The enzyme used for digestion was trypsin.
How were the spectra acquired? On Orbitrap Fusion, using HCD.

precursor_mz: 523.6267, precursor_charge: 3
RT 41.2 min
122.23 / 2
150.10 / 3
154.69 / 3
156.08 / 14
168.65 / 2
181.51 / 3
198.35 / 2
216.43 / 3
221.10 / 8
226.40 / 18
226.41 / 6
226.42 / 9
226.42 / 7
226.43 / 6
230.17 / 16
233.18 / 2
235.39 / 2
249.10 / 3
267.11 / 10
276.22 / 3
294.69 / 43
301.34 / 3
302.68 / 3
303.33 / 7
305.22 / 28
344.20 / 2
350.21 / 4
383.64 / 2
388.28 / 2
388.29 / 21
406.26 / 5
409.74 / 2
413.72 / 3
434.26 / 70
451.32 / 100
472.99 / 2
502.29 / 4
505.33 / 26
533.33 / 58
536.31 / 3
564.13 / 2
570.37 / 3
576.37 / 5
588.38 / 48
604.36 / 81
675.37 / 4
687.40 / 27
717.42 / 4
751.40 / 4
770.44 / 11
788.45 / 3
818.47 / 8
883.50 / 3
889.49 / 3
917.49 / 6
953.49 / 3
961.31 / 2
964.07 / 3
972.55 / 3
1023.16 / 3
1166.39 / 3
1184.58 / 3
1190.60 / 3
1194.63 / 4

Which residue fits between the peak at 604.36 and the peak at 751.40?
Measured gap 147.04 versus residue mass 147.04: a match to methionine (M) with oxidation.

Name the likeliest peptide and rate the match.
(tmtpro)-EVAM(ox)TEHK(tmtpro) [99%]

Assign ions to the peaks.
mz,ion
451.32,y1
604.36,b3
434.26,b1
533.33,b2
588.38,y2
294.69,y2 2+
305.22,whole tag
687.40,b4-CH4SO
505.33,a2
267.11,internal EH
818.47,y4
917.49,b6-CH4SO
406.26,a1
576.37,a3
751.40,b4
502.29,parent-CH4SO 3+
717.42,y3
350.21,y3-H2O 2+
788.45,b5-CH4SO
972.55,y6-CH4SO
570.37,y2-H2O
249.10,internal EH-H2O
409.74,y4 2+

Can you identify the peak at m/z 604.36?
The peak at m/z 604.36 comes from b3, that is, the first 3 residues (EVA), charge 1+.